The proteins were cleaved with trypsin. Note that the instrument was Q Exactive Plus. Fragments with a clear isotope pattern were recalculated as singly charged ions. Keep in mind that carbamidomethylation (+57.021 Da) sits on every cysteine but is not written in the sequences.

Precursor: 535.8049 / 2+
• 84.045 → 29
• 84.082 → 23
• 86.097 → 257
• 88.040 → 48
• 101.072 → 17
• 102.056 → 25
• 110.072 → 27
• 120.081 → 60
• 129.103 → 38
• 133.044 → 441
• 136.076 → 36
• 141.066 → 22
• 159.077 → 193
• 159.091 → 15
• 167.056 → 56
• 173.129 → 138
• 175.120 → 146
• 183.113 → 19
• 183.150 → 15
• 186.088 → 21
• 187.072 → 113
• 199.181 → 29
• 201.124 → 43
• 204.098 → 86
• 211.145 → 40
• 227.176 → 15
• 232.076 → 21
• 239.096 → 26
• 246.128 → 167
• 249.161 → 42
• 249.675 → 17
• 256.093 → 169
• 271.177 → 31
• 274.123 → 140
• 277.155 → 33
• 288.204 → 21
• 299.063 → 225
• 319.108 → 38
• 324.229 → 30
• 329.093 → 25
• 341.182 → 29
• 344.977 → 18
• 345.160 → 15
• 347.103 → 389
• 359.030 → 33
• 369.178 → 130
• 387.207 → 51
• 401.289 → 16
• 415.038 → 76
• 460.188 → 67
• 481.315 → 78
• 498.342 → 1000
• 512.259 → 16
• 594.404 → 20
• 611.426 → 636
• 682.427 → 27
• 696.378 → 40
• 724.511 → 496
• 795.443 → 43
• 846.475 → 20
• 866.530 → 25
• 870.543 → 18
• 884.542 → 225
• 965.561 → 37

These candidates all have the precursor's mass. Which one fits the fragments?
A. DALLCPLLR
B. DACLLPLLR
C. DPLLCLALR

Which one? B, DACLLPLLR. Matched b and y ions per candidate: 7 for A, 11 for B and 2 for C.

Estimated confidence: 99%
Fragment matches: L/I immonium at 86.097, a1 at 88.040, C(cam) immonium at 133.044, a2 at 159.077, y1 at 175.120, LP-CO internal at 183.150, b2 at 187.072, LL-CO internal at 199.181, LP internal at 211.145, LL internal at 227.176, AC internal at 232.076, CL-CO internal at 246.128, y4^2 at 249.675, y2-NH3 at 271.177, CL internal at 274.123, y2 at 288.204, a3 at 319.108, LLP internal at 324.229, b3-H2O at 329.093, ACL internal at 345.160, b3 at 347.103, CLL internal at 387.207, y3 at 401.289, b4 at 460.188, y4-NH3 at 481.315, y4 at 498.342, y5-NH3 at 594.404, y5 at 611.426, y6 at 724.511, y7 at 884.542